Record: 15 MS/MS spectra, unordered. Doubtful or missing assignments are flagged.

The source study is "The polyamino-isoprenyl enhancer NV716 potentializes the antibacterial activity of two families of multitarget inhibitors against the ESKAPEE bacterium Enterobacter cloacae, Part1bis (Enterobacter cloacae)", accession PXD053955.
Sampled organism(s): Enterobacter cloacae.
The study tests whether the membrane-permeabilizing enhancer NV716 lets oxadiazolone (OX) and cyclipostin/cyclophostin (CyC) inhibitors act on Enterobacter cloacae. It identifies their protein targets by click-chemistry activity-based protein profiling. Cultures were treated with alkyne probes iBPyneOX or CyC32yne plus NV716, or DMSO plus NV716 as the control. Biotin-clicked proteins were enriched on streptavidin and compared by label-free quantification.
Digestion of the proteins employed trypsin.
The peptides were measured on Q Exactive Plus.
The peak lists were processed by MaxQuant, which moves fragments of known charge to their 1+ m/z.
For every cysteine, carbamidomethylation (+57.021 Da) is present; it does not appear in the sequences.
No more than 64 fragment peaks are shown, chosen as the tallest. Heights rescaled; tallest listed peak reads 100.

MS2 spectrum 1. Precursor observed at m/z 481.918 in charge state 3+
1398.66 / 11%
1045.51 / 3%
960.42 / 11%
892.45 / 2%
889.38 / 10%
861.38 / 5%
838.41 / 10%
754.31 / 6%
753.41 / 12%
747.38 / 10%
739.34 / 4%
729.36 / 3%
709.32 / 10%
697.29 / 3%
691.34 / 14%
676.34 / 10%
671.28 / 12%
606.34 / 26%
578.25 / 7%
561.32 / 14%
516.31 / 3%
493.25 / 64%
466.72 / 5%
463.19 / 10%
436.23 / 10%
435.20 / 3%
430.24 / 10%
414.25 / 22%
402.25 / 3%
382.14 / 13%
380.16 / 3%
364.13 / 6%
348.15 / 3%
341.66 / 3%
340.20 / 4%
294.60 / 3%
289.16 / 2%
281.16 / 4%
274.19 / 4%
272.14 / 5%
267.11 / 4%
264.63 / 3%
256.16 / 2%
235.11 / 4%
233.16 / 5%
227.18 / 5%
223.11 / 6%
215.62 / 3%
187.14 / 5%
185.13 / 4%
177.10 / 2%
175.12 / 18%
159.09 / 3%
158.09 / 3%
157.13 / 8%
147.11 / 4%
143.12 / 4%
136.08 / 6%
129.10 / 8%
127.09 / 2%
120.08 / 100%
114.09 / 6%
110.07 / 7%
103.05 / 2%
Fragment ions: 175.12 is y1, 289.16 is y2, 436.23 is y3, 493.25 is y4, 606.34 is y5, 753.41 is y6, 267.11 is b2, 382.14 is b3, 578.25 is b5, 691.34 is b6, 838.41 is b7, 158.09 is y1-NH3, 272.14 is y2-NH3, 364.13 is b3-H2O, 463.19 is b4-H2O, 110.07 is imm H, 120.08 is imm F
Peptide matches: {"EHDVPLFIGFNR": "almost certain"}

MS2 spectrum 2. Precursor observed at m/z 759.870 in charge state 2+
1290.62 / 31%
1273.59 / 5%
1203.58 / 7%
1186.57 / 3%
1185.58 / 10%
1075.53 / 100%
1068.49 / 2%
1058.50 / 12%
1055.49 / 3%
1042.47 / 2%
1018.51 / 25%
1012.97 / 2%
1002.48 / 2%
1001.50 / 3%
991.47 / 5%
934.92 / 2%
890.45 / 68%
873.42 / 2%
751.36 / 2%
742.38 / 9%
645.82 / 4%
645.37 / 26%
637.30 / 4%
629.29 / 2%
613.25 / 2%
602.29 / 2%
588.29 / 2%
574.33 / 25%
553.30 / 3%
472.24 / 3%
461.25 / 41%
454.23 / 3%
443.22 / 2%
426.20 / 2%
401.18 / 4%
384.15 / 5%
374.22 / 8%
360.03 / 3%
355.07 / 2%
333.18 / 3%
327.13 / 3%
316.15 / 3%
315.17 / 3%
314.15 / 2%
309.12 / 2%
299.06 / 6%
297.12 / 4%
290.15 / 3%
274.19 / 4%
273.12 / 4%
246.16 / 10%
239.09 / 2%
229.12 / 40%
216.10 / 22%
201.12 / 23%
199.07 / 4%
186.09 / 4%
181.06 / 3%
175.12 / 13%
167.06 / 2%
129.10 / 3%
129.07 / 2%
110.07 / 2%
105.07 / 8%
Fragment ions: 175.12 is y1, 246.16 is y2, 374.22 is y3, 461.25 is y4, 574.33 is y5, 645.37 is y6, 890.45 is y8, 1018.51 is y9, 1075.53 is y10, 602.29 is y11^2, 1290.62 is y12, 645.82 is y12^2, 229.12 is b2, 316.15 is b3, 629.29 is b6, 1058.50 is b10, 1273.59 is b12, 873.42 is y8-NH3, 1185.58 is y11-H2O, 1186.57 is y11-NH3, 637.30 is y12-NH3^2, 426.20 is b4-H2O, 201.12 is a2, 751.36 is precursor-NH3^2, 186.09 is QG internal, 216.10 is SQ internal, 273.12 is SQG internal, 314.15 is QGQ internal, 401.18 is SQGQ internal
Peptide matches: {"VESQGQMNALSQAR": "almost certain"}

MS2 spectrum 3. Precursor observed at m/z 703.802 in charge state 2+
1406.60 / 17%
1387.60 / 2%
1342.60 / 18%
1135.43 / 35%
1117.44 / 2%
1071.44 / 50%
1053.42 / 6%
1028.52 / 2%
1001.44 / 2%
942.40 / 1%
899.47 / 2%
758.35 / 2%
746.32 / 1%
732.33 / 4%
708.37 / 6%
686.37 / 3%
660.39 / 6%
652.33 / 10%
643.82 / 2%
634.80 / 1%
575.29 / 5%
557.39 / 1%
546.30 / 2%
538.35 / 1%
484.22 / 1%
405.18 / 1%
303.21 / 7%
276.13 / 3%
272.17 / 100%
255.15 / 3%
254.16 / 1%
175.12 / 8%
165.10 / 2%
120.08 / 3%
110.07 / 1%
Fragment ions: 175.12 is y1, 272.17 is y2, 1135.43 is b9, 254.16 is y2-H2O, 255.15 is y2-NH3, 484.22 is b4-CH4SO, 1071.44 is b9-CH4SO, 1117.44 is b9-H2O, 1406.60 is precursor
Peptide matches: {"EM[Oxidation]RDQSQEDPR": "about even"}

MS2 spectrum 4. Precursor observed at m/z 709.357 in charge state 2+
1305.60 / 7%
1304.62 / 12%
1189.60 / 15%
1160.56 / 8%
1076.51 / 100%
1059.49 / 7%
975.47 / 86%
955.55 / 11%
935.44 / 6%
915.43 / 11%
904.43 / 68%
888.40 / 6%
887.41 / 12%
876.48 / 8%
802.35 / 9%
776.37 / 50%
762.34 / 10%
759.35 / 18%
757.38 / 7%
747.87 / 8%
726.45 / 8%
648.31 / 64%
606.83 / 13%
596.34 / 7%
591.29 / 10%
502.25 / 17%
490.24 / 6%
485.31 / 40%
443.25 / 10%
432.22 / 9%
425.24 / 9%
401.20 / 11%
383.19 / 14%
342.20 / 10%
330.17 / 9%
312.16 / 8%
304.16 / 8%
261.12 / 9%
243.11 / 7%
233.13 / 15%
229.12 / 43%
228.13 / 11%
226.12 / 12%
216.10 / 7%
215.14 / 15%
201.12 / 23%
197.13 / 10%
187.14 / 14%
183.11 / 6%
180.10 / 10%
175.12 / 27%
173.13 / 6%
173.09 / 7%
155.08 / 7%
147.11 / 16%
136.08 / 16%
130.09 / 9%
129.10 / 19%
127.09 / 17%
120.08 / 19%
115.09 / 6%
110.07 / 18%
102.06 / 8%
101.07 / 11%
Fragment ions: 175.12 is y1, 304.16 is y2, 490.24 is y3, 591.29 is y4, 648.31 is y5, 776.37 is y6, 904.43 is y7, 975.47 is y8, 1076.51 is y9, 1189.60 is y10, 1304.62 is y11, 229.12 is b2, 342.20 is b3, 443.25 is b4, 887.41 is y7-NH3, 1059.49 is y9-NH3, 425.24 is b4-H2O, 201.12 is a2, 155.08 is TA-H2O internal, 173.09 is TA internal, 187.14 is IT-CO internal, 197.13 is IT-H2O internal, 215.14 is IT internal, 312.16 is DIT-H2O internal, 330.17 is DIT internal, 401.20 is DITA internal, 101.07 is imm Q, 102.06 is imm E
Peptide matches: {"IDITAQQGTWER": "almost certain"}

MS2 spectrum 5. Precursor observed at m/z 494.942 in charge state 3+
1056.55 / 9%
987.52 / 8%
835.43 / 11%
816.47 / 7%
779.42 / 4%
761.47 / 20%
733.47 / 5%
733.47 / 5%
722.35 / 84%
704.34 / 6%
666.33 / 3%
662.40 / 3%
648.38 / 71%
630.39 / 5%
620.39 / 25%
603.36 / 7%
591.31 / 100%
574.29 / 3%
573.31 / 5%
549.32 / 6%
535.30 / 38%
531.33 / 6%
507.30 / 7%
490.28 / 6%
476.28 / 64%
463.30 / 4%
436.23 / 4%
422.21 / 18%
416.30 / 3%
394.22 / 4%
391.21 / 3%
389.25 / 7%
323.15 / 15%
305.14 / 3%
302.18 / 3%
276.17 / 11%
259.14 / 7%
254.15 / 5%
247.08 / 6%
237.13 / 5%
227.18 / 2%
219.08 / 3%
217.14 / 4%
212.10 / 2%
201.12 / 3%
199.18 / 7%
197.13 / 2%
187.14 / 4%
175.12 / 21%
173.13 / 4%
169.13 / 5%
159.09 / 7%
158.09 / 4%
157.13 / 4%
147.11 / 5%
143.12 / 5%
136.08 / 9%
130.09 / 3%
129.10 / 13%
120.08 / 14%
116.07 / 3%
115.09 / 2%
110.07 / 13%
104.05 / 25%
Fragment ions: 175.12 is y1, 276.17 is y2, 389.25 is y3, 476.28 is y4, 591.31 is y5, 722.35 is y6, 835.43 is y7, 323.15 is b3, 422.21 is b4, 535.30 is b5, 648.38 is b6, 761.47 is b7, 259.14 is y2-NH3, 574.29 is y5-NH3, 704.34 is y6-H2O, 305.14 is b3-H2O, 158.09 is a2, 394.22 is a4, 507.30 is a5, 620.39 is a6, 733.47 is a7, 173.13 is SL-CO internal, 199.18 is LL-CO internal, 201.12 is SL internal, 219.08 is MD-CO internal, 227.18 is LL internal, 237.13 is HV internal, 247.08 is MD internal, 463.30 is HVLL internal, 104.05 is imm M, 110.07 is imm H
Peptide matches: {"GQHVLLIMDSLTR": "almost certain"}

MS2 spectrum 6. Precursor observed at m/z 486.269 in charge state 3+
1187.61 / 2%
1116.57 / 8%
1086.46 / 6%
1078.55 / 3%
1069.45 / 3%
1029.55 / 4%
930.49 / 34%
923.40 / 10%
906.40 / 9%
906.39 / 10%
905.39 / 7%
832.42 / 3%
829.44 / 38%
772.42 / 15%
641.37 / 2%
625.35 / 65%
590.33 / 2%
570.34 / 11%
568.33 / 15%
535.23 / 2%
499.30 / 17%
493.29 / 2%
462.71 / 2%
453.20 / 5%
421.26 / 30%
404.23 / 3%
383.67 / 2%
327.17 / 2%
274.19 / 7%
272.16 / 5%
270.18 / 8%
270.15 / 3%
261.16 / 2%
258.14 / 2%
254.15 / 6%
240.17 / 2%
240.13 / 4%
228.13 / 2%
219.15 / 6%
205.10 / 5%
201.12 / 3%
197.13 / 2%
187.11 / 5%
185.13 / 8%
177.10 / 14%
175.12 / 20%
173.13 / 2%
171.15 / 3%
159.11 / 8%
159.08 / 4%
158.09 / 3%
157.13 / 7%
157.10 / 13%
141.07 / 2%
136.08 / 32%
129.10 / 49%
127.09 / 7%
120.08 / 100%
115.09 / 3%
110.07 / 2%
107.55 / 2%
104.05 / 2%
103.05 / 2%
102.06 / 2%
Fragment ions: 175.12 is y1, 274.19 is y2, 421.26 is y3, 568.33 is y4, 625.35 is y5, 772.42 is y6, 829.44 is y7, 930.49 is y8, 1029.55 is y9, 157.10 is b2, 270.18 is b3, 158.09 is y1-NH3, 404.23 is y3-NH3, 129.10 is a2, 141.07 is AS-H2O internal, 157.13 is IA-CO internal, 159.08 is AS internal, 159.11 is SV-CO internal, 173.13 is VT-CO internal, 177.10 is GF-CO internal, 185.13 is IA internal, 187.11 is SV internal, 201.12 is VT internal, 205.10 is GF internal, 254.15 is IAS-H2O internal, 272.16 is IAS internal, 120.08 is imm F
Peptide matches: {"GVIASVTGFGFFVR": "almost certain"}

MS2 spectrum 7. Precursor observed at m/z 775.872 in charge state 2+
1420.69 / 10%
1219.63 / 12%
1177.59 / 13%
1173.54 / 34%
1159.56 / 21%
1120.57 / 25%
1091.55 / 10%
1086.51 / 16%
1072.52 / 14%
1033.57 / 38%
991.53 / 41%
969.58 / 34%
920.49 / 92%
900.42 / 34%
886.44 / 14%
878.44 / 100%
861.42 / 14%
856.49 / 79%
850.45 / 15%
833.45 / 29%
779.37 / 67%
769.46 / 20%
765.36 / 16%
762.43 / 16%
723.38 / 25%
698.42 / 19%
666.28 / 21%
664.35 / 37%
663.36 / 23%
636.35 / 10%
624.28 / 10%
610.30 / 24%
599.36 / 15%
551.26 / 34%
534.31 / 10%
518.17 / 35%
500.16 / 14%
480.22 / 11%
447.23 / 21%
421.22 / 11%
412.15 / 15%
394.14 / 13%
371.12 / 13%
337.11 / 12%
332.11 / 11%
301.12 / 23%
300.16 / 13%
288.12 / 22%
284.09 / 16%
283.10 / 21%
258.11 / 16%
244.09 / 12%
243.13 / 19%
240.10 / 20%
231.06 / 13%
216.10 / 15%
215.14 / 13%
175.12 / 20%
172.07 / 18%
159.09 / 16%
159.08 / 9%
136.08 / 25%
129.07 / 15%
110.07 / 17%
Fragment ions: 175.12 is y1, 421.22 is y3, 534.31 is y4, 663.36 is y5, 833.45 is y7, 920.49 is y8, 1033.57 is y9, 1219.63 is y11, 231.06 is b2, 332.11 is b3, 518.17 is b5, 599.36 is y5-CH4SO, 698.42 is y6-CH4SO, 769.46 is y7-CH4SO, 856.49 is y8-CH4SO, 969.58 is y9-CH4SO, 371.12 is b4-H2O, 500.16 is b5-H2O, 288.12 is TGE internal, 300.16 is GEI internal
Peptide matches: {"DDTGEISAVEIVM[Oxidation]R": "almost certain"}

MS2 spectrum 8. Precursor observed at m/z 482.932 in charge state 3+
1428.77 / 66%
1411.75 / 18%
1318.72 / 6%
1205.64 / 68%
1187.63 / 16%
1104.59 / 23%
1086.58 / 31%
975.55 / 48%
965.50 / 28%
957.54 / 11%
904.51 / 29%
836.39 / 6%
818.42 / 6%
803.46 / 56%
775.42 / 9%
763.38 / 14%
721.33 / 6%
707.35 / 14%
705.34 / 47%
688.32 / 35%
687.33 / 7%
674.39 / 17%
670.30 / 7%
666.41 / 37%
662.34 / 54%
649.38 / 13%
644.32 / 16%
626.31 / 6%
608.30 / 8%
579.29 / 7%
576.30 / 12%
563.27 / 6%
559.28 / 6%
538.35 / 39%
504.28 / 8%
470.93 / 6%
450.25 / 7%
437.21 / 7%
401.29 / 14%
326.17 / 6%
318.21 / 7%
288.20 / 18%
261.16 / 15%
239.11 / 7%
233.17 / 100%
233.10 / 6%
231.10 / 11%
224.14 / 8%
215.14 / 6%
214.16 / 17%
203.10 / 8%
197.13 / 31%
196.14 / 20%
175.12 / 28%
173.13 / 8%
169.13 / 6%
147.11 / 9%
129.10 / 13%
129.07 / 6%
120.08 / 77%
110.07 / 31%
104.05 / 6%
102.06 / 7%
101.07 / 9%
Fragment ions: 175.12 is y1, 288.20 is y2, 401.29 is y3, 538.35 is y4, 666.41 is y5, 803.46 is y6, 904.51 is y7, 975.55 is y8, 1104.59 is y9, 1205.64 is y10, 1318.72 is y11, 644.32 is b6, 261.16 is y4-NH3^2, 649.38 is y5-NH3, 957.54 is y8-H2O, 1086.58 is y9-H2O, 1187.63 is y10-H2O, 224.14 is b2-H2O, 326.17 is b3-NH3, 626.31 is b6-H2O, 101.07 is a1, 214.16 is a2, 197.13 is LT-H2O internal, 203.10 is TE-CO internal, 215.14 is LT internal, 231.10 is TE internal, 239.11 is TH internal, 102.06 is imm E, 110.07 is imm H
Peptide matches: {"QLTEATHQHLLR": "almost certain"}

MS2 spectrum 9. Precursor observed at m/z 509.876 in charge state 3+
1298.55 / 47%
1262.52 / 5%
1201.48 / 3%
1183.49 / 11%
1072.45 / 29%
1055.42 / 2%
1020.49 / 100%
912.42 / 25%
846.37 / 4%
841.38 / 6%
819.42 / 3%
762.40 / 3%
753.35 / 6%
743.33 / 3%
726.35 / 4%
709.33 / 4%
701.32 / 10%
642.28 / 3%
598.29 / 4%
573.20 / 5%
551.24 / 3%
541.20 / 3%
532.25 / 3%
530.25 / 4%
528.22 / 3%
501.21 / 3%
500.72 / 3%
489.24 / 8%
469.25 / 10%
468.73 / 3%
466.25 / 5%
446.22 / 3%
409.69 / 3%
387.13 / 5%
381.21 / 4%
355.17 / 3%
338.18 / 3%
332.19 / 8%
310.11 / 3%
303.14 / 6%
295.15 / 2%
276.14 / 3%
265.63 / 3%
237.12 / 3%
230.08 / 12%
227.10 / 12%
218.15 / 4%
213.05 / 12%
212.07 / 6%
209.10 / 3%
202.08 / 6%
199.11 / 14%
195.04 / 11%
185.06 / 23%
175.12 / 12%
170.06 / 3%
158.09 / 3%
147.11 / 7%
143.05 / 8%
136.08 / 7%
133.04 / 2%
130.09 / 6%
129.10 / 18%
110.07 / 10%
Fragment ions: 147.11 is y1, 218.15 is y2, 332.19 is y3, 469.25 is y4, 598.29 is y5, 726.35 is y6, 841.38 is y7, 912.42 is y8, 1072.45 is y9, 1201.48 is y10, 1298.55 is y11, 230.08 is b2, 129.10 is y1-H2O, 130.09 is y1-NH3, 709.33 is y6-NH3, 355.17 is y6-NH3^2, 1055.42 is y9-NH3, 528.22 is y9-NH3^2, 1183.49 is y10-H2O, 212.07 is b2-H2O, 213.05 is b2-NH3, 310.11 is b3-NH3, 202.08 is a2, 199.11 is PE-CO internal, 227.10 is PE internal, 387.13 is PEC internal, 573.20 is PECAD internal, 110.07 is imm H, 133.04 is imm C(cam)
Peptide matches: {"DNPECADQEHNAK": "almost certain"}

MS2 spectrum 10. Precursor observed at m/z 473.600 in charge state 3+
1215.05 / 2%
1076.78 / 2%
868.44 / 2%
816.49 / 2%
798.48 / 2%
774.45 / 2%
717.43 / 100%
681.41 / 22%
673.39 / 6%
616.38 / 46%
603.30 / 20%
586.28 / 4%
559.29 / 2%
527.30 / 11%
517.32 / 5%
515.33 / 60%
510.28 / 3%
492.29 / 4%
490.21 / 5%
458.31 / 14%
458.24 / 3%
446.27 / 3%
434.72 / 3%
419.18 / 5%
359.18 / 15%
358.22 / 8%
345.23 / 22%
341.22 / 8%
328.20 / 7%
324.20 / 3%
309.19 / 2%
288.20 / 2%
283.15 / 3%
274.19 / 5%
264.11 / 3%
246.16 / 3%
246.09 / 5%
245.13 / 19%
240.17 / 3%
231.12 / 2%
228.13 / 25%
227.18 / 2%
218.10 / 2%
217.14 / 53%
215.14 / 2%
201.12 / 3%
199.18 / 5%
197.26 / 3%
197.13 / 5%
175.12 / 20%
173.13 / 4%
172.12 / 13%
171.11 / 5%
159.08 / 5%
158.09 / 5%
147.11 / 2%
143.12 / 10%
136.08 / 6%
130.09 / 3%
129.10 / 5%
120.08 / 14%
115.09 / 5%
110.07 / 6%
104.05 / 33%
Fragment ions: 175.12 is y1, 274.19 is y2, 345.23 is y3, 458.31 is y4, 515.33 is y5, 616.38 is y6, 717.43 is y7, 816.49 is y8, 245.13 is b2, 358.22 is b3, 603.30 is b5, 158.09 is y1-NH3, 328.20 is y3-NH3, 798.48 is y8-H2O, 586.28 is b5-NH3, 217.14 is a2, 143.12 is GL-CO internal, 159.08 is TG internal, 171.11 is GL internal, 173.13 is VT-CO internal, 199.18 is IL-CO internal, 201.12 is VT internal, 218.10 is NM-CO internal, 227.18 is IL internal, 228.13 is LN internal, 231.12 is MV internal, 246.09 is NM internal, 359.18 is LNM internal, 458.24 is LNMV internal, 104.05 is imm M
Peptide matches: {"MILNMVTTGLAVR": "almost certain"}

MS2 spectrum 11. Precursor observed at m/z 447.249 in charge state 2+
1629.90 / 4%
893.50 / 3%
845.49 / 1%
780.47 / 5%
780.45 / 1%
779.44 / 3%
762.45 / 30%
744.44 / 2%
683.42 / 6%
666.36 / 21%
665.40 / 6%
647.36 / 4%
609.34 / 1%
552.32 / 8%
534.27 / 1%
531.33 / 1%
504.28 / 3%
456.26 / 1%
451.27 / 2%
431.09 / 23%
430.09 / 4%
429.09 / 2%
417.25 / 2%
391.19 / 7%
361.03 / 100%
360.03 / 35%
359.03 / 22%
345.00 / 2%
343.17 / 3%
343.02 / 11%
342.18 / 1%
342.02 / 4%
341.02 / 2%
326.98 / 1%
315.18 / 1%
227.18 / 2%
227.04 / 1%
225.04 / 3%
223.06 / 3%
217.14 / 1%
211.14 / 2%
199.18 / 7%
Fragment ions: 451.27 is y3, 552.32 is y4, 665.40 is y5, 762.45 is y6, 342.18 is b3, 744.44 is y6-H2O, 893.50 is precursor
Peptide matches: {"MPLTYLR": "highly likely"}

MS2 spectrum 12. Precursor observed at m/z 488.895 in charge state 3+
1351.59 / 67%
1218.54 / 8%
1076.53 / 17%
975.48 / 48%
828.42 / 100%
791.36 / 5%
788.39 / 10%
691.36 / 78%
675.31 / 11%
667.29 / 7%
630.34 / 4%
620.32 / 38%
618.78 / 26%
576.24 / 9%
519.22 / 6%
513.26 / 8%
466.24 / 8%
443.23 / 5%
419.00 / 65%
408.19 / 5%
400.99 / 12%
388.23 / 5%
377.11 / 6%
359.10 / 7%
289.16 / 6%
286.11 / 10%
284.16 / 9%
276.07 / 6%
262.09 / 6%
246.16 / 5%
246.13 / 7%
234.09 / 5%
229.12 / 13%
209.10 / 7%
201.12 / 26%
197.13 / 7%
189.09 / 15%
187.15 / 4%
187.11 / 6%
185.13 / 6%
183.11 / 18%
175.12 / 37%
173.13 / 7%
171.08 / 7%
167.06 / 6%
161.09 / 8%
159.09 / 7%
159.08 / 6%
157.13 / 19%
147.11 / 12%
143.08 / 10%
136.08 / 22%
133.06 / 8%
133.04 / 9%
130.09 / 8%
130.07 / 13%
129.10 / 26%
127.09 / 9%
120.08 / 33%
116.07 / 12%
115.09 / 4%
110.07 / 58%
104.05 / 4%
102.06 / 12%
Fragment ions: 175.12 is y1, 289.16 is y2, 388.23 is y3, 620.32 is y5, 691.36 is y6, 828.42 is y7, 975.48 is y8, 1076.53 is y9, 618.78 is y10^2, 1351.59 is y11, 229.12 is b2, 1218.54 is y10-H2O, 667.29 is y11-H2O^2, 201.12 is a2, 209.10 is HA internal, 234.09 is CT-CO internal, 262.09 is CT internal, 276.07 is DC internal, 359.10 is DCT-H2O internal, 377.11 is DCT internal, 104.05 is imm M, 110.07 is imm H, 120.08 is imm F, 133.04 is imm C(cam)
Peptide matches: {"LDCTFHAMTVNR": "almost certain"}

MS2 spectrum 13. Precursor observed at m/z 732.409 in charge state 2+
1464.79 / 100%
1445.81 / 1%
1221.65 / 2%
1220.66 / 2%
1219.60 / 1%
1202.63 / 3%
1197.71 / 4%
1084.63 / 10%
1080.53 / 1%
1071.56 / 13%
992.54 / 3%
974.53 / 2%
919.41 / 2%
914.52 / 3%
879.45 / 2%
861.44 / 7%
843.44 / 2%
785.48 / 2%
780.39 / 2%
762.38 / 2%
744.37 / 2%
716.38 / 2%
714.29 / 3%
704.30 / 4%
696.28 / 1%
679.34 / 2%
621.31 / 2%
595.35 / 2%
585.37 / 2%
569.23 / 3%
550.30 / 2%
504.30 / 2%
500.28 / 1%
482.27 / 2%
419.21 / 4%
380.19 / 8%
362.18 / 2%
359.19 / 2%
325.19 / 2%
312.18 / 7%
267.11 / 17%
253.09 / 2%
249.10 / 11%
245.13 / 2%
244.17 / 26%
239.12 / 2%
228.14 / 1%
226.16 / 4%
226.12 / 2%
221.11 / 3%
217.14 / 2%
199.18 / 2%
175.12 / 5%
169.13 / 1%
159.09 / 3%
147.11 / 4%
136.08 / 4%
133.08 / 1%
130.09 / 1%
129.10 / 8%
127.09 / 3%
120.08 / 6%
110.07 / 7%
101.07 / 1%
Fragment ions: 147.11 is y1, 244.17 is y2, 359.19 is y3, 585.37 is y5, 785.48 is y7, 914.52 is y8, 1084.63 is y10, 1197.71 is y11, 267.11 is b2, 380.19 is b3, 550.30 is b5, 679.34 is b6, 780.39 is b7, 879.45 is b8, 992.54 is b9, 1220.66 is b11, 129.10 is y1-H2O, 130.09 is y1-NH3, 226.16 is y2-H2O, 249.10 is b2-H2O, 362.18 is b3-H2O, 419.21 is b4-H2O, 762.38 is b7-H2O, 974.53 is b9-H2O, 239.12 is a2, 110.07 is imm H
Peptide matches: {"EHLGIETVLIDPK": "almost certain"}

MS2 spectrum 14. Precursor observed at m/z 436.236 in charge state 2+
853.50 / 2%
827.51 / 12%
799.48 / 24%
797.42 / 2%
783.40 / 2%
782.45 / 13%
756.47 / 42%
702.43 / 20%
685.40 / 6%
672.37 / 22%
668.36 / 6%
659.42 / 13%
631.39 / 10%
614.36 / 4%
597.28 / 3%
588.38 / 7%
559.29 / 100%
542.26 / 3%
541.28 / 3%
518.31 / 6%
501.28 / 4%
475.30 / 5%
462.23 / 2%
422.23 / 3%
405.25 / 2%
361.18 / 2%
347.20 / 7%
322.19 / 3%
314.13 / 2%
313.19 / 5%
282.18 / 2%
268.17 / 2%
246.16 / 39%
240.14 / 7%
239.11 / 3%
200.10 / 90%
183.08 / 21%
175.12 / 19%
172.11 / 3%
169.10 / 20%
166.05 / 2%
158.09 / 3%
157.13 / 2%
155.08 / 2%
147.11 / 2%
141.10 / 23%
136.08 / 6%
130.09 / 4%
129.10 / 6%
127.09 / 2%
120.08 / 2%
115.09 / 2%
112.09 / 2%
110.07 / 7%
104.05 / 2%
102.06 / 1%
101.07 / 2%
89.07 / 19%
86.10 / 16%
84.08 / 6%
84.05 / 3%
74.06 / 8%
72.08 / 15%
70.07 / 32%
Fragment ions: 175.12 is y1, 246.16 is y2, 361.18 is y3, 462.23 is y4, 559.29 is y5, 672.37 is y6, 200.10 is b2, 313.19 is b3, 158.09 is y1-NH3, 541.28 is y5-H2O, 542.26 is y5-NH3, 783.40 is y7-NH3, 183.08 is b2-NH3, 172.11 is a2, 314.13 is PTD internal, 70.07 is imm P, 74.06 is imm T, 84.05 is imm Q-NH3, 86.10 is imm L/I, 101.07 is imm Q, 112.09 is imm R-NH3
Peptide matches: {"AQIPTDAR": "almost certain"}

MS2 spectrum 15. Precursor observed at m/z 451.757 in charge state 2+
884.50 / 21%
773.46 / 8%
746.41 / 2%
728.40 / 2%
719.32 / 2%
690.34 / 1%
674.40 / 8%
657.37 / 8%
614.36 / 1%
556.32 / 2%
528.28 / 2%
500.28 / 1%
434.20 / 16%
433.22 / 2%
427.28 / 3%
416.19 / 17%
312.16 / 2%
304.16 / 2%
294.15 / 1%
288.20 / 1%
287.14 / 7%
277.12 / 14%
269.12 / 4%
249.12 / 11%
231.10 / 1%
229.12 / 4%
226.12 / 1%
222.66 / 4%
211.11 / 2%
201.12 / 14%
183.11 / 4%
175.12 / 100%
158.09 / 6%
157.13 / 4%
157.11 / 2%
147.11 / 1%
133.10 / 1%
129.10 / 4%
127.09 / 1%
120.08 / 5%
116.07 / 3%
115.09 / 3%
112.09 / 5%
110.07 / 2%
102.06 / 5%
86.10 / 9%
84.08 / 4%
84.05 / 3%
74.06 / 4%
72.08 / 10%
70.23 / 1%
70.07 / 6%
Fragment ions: 175.12 is y1, 288.20 is y2, 674.40 is y5, 773.46 is y6, 229.12 is b2, 728.40 is b6, 157.11 is y1-H2O, 158.09 is y1-NH3, 427.28 is y3-NH3, 556.32 is y4-NH3, 657.37 is y5-NH3, 211.11 is b2-H2O, 312.16 is b3-H2O, 102.06 is a1, 201.12 is a2, 231.10 is TE internal, 500.28 is TERI internal, 72.08 is imm V, 74.06 is imm T, 84.05 is imm E-H2O, 86.10 is imm L/I, 112.09 is imm R-NH3
Peptide matches: {"EVTERIR": "highly likely"}